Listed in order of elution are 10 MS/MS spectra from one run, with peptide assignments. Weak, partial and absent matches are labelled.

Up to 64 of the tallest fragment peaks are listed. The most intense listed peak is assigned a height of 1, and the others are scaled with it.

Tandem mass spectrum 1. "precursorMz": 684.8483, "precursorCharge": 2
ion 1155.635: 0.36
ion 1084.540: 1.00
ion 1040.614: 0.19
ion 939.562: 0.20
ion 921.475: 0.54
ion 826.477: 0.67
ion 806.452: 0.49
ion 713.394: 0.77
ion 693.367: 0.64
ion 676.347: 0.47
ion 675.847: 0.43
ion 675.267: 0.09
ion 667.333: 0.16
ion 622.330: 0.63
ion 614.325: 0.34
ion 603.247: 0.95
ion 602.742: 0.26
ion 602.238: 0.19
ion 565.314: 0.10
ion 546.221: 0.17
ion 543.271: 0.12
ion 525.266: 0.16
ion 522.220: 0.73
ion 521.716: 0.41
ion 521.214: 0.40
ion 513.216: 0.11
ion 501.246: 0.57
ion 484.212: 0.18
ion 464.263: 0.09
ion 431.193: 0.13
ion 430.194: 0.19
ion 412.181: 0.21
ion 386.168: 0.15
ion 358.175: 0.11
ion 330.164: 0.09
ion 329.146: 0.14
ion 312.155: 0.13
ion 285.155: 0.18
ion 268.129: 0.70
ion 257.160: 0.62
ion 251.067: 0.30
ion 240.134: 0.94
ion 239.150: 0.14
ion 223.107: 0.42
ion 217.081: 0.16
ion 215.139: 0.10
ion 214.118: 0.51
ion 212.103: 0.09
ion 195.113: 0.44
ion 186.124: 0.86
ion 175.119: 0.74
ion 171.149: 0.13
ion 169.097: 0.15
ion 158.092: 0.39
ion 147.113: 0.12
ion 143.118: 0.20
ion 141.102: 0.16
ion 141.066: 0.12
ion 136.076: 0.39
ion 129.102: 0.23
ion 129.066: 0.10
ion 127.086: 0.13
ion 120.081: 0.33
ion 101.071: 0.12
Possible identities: unassigned
Measured neutral mass: 1367.682 Da

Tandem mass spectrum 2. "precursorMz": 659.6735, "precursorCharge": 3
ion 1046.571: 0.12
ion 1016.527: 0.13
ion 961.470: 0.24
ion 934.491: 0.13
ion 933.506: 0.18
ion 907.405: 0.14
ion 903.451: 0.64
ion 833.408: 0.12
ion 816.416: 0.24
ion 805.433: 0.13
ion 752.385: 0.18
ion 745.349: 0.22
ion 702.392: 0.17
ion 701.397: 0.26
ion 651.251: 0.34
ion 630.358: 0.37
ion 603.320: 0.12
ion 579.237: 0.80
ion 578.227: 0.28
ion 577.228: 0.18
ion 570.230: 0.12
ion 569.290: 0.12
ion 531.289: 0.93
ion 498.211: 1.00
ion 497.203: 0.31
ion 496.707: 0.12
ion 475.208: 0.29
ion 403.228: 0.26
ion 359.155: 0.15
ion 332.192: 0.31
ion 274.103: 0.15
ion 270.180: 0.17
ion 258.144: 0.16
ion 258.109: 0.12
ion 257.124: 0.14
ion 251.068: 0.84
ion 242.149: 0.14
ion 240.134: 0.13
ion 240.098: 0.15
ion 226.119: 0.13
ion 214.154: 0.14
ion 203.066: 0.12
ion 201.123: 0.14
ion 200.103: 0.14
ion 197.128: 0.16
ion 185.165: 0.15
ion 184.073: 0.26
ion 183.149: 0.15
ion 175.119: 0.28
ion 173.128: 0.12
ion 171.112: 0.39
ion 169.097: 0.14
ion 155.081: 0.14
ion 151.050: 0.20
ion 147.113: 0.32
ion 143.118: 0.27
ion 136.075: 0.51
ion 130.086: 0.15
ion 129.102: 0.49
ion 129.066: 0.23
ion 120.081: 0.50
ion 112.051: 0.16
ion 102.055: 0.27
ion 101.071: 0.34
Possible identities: {"AGNKPITEQISDAVGAAGQK, carrying a sodium ion in place of a proton (+21.982 Da) at an undetermined site": 0.90}
Measured neutral mass: 1975.999 Da
Peak labels: y6 (531.289) | y10 (903.451) | y1-18 (129.102) | y7 (630.358) | a2 (101.071) | y1 (147.113) | y3 (332.192) | y8 (701.397) | y4 (403.228) | y9 (816.416) | b9 (961.470) | b2 (129.066) | y2-17 (258.144) | int. SDA (274.103) | y1-17 (130.086) | int. GAA (200.103) | int. AGQ (257.124) | y11 (1016.527) | b5-17^2+ (226.119) | b8 (833.408)

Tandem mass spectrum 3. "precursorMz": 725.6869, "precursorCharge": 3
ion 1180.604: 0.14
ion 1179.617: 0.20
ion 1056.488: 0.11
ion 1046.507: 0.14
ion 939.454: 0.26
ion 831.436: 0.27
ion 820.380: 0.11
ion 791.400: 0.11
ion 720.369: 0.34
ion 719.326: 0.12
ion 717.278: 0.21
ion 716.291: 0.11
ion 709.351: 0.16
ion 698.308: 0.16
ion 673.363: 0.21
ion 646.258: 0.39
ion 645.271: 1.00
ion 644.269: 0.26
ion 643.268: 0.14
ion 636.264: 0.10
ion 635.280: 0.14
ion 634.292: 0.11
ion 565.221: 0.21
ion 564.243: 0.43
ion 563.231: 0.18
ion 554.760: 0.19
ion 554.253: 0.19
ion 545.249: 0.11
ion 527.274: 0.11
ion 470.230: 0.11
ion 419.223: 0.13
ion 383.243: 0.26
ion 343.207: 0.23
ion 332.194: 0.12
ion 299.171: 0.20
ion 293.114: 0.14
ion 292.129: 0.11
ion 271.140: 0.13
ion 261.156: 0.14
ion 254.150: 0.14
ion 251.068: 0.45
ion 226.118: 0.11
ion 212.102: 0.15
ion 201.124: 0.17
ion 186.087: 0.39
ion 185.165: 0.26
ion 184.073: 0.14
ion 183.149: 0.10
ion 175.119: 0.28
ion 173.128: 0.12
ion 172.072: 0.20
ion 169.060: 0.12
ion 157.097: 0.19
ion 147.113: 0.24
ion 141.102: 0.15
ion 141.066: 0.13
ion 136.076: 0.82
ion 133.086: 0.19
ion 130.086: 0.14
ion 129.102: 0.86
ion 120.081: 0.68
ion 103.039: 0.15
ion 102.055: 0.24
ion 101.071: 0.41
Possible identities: {"ANLASLYQEQSM(+15.99)LTFEGQK isolated at M+1": 0.80}
Measured neutral mass: 2174.039 Da (M+1 peak)
Peak labels: y1-18 (129.102) | imm(Y) (136.076) | imm(F) (120.081) | imm(Q) (101.071) | b2 (186.087) | imm(E) (102.055) | y1 (147.113) | b3 (299.171) | y6 (709.351) | y1-17 (130.086) | y3 (332.194) | b2-17 (169.060)

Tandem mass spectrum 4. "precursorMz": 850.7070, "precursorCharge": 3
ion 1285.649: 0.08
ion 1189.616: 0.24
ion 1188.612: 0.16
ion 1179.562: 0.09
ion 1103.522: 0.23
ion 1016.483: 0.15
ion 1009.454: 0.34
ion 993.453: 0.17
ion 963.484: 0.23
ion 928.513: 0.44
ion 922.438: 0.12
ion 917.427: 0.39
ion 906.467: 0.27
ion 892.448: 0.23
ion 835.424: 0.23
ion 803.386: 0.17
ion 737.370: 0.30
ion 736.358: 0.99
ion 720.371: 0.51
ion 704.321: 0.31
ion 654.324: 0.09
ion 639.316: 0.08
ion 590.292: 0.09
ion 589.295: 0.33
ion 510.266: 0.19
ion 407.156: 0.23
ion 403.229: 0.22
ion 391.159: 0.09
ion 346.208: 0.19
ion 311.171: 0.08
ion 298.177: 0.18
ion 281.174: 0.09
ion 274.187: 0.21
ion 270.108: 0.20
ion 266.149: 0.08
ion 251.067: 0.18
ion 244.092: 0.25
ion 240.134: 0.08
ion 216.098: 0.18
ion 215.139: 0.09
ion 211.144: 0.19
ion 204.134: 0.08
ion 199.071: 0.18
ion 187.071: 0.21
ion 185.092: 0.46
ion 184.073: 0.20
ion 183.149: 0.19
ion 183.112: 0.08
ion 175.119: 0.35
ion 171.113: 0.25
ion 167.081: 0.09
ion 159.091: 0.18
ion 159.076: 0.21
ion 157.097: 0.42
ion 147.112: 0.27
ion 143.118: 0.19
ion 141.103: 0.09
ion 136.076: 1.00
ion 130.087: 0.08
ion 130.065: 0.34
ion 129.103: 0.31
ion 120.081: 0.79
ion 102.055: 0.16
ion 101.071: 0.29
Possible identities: {"YDQYSDAWDTSLSVNVDGEEVR isolated at M+2": 0.90}
Mods: none | Formula: C109H158N28O43 | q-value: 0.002 | Protein: Starch synthase, chloroplastic/amyloplastic (D9Q98_001920, A0A9D4TWM7) | Measured neutral mass: 2549.099 Da (M+2 peak) | Order taken from the database: Y1-Q3, Y4-L12, G18-E19
Peak labels: imm(Y) (136.076) | y8 (917.427) | y1 (175.119) | y5 (589.295) | y6 (704.321) | imm(Q) (101.071) | b3 (407.156) | y10 (1103.522) | y3 (403.229) | y2 (274.187) | imm(W) (159.091) | y7 (803.386) | imm(E) (102.055) | y9 (1016.483) | y12-18 (1285.649)

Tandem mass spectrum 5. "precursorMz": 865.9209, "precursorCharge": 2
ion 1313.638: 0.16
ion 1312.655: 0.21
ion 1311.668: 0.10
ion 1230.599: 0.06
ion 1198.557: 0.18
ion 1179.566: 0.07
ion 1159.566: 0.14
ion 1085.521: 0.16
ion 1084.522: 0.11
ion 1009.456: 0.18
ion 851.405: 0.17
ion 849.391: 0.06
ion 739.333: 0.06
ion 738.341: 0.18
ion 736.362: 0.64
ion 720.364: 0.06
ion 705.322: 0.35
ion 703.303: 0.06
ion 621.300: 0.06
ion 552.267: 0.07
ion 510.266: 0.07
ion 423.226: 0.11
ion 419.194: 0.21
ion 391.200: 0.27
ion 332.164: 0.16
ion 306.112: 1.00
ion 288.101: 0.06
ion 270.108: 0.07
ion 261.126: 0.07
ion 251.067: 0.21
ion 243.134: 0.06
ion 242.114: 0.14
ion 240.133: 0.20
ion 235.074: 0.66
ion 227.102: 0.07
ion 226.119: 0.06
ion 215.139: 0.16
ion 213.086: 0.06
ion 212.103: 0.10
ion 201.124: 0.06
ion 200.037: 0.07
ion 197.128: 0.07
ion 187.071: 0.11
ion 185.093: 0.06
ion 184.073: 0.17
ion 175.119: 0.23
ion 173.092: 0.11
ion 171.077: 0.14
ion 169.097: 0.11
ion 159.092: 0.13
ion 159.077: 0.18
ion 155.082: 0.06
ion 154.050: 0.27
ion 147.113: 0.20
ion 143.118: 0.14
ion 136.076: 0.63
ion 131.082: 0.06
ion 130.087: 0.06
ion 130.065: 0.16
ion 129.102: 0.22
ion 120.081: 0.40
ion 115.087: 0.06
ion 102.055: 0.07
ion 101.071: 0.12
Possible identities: {"SM(+15.99)AILNSFIADQ(+0.98)FEK": 0.99}
Mods: oxidation on M2 and deamidation on Q12 | Formula: C77H119N17O26S | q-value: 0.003 | Measured neutral mass: 1729.827 Da | Order taken from the database: S1-M2, L5-N6, S7-F8, A10-D11, F13-E14
Peak labels: b3 (306.112) | b2 (235.074) | imm(F) (120.081) | a4 (391.200) | y1-18 (129.102) | y11 (1312.655) | b4 (419.194) | y1 (147.113) | y6 (738.341) | y7 (851.405) | int. M(+15.99)AI (332.164) | y9 (1085.521) | b2-64 (171.077) | b3-64 (242.114) | y3 (423.226) | imm(E) (102.055) | b11 (1179.566) | y4 (552.267) | y1-17 (130.087) | b3-18 (288.101)

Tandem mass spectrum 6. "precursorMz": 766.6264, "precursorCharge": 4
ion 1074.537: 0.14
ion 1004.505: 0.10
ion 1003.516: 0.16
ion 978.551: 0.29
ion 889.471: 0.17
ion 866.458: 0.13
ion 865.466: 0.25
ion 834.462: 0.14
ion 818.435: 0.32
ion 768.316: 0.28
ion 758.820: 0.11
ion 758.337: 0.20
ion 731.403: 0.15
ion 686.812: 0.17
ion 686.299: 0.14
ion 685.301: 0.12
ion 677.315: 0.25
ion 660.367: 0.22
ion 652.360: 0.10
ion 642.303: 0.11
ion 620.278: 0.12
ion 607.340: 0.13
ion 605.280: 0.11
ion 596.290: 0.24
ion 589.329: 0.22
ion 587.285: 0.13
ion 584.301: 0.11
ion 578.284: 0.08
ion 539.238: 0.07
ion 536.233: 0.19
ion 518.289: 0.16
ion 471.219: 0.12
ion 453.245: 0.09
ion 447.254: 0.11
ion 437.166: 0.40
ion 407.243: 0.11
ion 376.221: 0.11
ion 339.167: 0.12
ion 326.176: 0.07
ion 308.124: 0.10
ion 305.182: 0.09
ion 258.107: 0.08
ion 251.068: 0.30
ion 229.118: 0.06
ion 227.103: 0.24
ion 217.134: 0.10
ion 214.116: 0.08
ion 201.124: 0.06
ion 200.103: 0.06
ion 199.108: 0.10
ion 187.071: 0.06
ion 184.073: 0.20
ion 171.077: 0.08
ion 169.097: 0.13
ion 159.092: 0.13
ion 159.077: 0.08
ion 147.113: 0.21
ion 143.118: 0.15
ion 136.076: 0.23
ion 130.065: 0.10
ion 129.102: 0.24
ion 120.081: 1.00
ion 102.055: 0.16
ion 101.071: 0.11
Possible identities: {"GLNDALGGAASVFSGGASGAADAAANASAAAAAASAK isolated at M+1": 0.90}
Mods: none | Formula: C126H204N40O49 | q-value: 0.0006 | Protein: Rhodanese domain-containing protein (D9Q98_007962, A0A9D4THV5) | Measured neutral mass: 3062.476 Da (M+1 peak) | Order taken from the database: G1-A5, G7-A25, S35-A36
Peak labels: imm(F) (120.081) | y10 (818.435) | y1-18 (129.102) | y8 (660.367) | y7 (589.329) | y1 (147.113) | y11 (889.471) | y12 (1003.516) | y6 (518.289) | y9 (731.403) | a2 (143.118) | b5 (471.219) | b6 (584.301) | y5 (447.254) | y4 (376.221) | y3 (305.182) | int. AAD (258.107) | int. AAA (214.116) | y2-17 (201.124) | int. GAA (200.103)

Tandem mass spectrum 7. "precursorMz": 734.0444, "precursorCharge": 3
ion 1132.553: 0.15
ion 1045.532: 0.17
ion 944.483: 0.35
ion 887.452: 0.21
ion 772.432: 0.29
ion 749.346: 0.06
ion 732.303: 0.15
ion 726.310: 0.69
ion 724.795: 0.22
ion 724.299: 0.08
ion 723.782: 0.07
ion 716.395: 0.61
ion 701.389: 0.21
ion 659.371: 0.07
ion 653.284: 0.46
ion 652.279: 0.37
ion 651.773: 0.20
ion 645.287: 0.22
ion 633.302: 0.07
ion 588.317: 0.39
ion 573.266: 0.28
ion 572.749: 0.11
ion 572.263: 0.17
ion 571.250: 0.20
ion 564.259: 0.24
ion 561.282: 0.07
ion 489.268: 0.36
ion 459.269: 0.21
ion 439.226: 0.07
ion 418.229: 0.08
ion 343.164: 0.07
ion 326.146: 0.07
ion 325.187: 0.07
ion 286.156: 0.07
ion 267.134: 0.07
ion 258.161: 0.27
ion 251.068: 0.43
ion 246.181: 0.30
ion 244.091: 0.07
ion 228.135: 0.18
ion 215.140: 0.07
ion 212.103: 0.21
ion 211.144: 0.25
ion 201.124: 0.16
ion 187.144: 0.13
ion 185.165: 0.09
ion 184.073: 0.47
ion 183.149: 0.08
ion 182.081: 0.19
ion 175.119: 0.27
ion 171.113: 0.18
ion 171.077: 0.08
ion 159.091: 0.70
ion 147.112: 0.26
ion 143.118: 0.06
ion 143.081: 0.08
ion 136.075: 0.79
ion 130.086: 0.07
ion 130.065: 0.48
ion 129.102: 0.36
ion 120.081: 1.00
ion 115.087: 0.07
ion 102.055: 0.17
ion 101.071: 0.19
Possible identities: {"WVNPLIGWTSTGDALENVAR isolated at M+1": 0.95}
Mods: none | Formula: C99H151N27O30 | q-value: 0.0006 | Protein: NADH dehydrogenase [ubiquinone] iron-sulfur protein 4, mitochondrial (D9Q98_002728, A0A9D4YZK4) | Measured neutral mass: 2199.111 Da (M+1 peak) | Order taken from the database: W1-V2, N3-T9, N17-A19
Peak labels: imm(W) (159.091) | y5 (588.317) | y9 (944.483) | y7 (772.432) | a2 (258.161) | y1 (175.119) | y4 (459.269) | y8 (887.452) | y6 (701.389) | imm(E) (102.055) | y10 (1045.532) | y11 (1132.553) | int. NPL (325.187) | b2 (286.156) | int. GDA (244.091) | int. ENV (343.164)

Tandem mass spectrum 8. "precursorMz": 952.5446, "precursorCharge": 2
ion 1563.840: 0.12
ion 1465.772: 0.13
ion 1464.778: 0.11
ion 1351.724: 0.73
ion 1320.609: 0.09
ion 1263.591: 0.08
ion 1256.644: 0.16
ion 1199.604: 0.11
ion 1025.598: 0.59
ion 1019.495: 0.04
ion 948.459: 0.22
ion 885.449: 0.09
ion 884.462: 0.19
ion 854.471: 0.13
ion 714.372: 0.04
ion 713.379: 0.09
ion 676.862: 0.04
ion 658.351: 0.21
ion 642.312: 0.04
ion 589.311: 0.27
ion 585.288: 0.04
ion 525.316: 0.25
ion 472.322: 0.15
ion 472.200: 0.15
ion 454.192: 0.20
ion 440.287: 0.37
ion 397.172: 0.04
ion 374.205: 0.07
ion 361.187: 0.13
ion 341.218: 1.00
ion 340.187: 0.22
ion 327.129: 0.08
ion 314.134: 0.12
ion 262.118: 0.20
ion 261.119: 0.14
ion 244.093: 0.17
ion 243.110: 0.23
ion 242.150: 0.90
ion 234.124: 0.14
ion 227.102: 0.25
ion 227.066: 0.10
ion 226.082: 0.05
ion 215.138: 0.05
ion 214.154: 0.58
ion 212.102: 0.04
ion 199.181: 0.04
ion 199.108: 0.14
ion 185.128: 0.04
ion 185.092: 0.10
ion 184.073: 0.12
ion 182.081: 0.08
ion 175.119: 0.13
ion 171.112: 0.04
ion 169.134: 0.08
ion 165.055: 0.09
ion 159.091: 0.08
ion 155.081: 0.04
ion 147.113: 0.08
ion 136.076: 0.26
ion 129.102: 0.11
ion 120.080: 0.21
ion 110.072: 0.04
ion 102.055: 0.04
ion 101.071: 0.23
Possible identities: {"(+57.02)-ALVVLPNDPELVDILAR": 0.40}
Measured neutral mass: 1903.075 Da
Peak labels: b3 (341.218) | b2 (242.150) | y12 (1351.724) | y9 (1025.598) | a2 (214.154) | b4 (440.287) | int. PE (227.102) | a1 (101.071) | int. PEL (340.187) | y4 (472.322) | int. PE-28 (199.108) | y1 (175.119) | int. PND (327.129) | imm(E) (102.055) | int. PN (212.102) | int. LA (185.128)

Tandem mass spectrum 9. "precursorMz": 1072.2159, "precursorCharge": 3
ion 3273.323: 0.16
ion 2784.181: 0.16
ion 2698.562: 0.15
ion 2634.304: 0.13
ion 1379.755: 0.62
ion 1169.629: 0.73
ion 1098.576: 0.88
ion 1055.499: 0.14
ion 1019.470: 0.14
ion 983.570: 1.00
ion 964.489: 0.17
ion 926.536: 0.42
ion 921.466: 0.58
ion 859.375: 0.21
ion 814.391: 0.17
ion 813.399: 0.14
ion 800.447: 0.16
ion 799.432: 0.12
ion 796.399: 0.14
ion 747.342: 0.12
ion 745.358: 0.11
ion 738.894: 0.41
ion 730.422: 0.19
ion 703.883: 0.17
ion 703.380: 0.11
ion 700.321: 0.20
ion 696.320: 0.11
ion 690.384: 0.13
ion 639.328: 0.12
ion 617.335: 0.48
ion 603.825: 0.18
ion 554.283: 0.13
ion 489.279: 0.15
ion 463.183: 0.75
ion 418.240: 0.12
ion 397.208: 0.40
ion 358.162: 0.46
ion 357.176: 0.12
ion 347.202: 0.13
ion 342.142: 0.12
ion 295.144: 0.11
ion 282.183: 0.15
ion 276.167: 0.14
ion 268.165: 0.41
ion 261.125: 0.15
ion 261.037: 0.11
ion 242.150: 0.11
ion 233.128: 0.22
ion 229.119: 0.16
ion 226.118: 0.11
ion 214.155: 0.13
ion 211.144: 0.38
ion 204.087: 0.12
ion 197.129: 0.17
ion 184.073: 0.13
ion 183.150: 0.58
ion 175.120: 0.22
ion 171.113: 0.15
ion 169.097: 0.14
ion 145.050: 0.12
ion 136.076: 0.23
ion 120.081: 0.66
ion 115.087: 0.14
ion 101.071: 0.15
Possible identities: {"LDEIGADVIELGFPYSDPLADGPVIQAAATR isolated at M+1": 0.99}
Mods: none | Formula: C144H225N35O48 | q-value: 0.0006 | Protein: Tryptophan synthase (D9Q98_006480, A0A9D4YV24) | Measured neutral mass: 3213.626 Da (M+1 peak) | Order taken from the database: L1-D2, I4-V8, I9-F13, P14-D17, P18-L19, P23-V24
Peak labels: y10 (983.570) | y11 (1098.576) | int. PYSD (463.183) | y12 (1169.629) | imm(F) (120.081) | y14 (1379.755) | int. PL-28 (183.150) | y18^2+ (921.466) | y6 (617.335) | b3 (358.162) | y9 (926.536) | y15-18^2+ (738.894) | int. DPLA (397.208) | int. PL (211.144) | imm(Y) (136.076) | int. PY-28 (233.128) | y1 (175.120) | y7 (730.422) | int. PV (197.129) | b2 (229.119) | y5 (489.279) | int. PY (261.125) | int. IG (171.113) | int. PLA (282.183) | imm(Q) (101.071) | b8 (813.399) | y2 (276.167) | y3 (347.202) | int. IQ-28 (214.155) | y14^2+ (690.384) | y4 (418.240) | int. IGAD (357.176) | b7-18 (696.320) | int. IQ (242.150)

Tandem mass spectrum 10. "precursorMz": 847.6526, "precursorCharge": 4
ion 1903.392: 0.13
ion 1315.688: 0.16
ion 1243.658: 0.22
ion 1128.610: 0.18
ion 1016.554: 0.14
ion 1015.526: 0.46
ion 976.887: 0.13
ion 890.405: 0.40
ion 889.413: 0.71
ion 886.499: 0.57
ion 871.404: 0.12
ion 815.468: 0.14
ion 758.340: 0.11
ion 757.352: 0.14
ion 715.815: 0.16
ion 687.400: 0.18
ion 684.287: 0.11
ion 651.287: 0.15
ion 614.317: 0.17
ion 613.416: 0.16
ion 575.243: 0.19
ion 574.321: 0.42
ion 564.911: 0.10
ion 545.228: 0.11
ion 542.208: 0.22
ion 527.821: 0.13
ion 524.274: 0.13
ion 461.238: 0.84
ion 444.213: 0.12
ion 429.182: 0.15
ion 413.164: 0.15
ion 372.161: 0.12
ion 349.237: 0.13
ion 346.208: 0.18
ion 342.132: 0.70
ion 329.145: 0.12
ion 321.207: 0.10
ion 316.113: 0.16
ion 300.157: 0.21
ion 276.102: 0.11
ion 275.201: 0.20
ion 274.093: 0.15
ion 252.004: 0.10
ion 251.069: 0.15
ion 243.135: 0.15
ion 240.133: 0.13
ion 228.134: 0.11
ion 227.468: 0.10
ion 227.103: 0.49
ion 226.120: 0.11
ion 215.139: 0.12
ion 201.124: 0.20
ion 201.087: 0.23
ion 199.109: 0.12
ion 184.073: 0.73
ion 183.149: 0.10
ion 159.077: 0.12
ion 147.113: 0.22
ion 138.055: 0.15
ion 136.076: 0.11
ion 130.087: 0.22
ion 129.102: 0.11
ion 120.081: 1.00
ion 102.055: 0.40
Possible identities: {"QM(+15.99)LGESLNPEDAEAAEEELADLEAQLLDAQK isolated at M+1": 0.90}
Mods: oxidation on M2 | Formula: C141H228N36O58S | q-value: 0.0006 | Protein: Uncharacterized protein (D9Q98_008563, A0A9D4TI70) | Measured neutral mass: 3386.581 Da (M+1 peak) | Order taken from the database: Q1-M2, L3-E5, S6-N8, P9-A20, A29-Q30
Peak labels: y4 (461.238) | b8 (889.413) | int. PED (342.132) | y8 (886.499) | y9 (1015.526) | y5 (574.321) | imm(E) (102.055) | int. PEDAE (542.208) | y1 (147.113) | y11 (1243.658) | y1-17 (130.087) | int. LGE (300.157) | b5 (575.243) | y10 (1128.610) | y6 (687.400) | y3 (346.208) | int. EDA (316.113) | b4-17 (429.182) | b7-18 (757.352) | y7 (815.468) | b3-17 (372.161) | b8-18 (871.404) | int. EAQ (329.145) | y4-17 (444.213) | b2 (276.102) | b7-17 (758.340) | y1-18 (129.102)

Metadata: Derived from Chlorella vulgaris. The study compares protein extraction from the green alga Chlorella vulgaris by classical microwave treatment and by a self-developed spark discharge (plasma), and looks at protein modifications to judge which method is gentler. Proteins were recovered from the supernatant and the pellet, processed either directly after treatment or after 2 h incubation on ice. Recorded for this sample: material: whole cells; treatment: spark discharge; extract: pellet; time: directly processed. Digestion of the proteins employed trypsin. Measured on Q Exactive (HCD).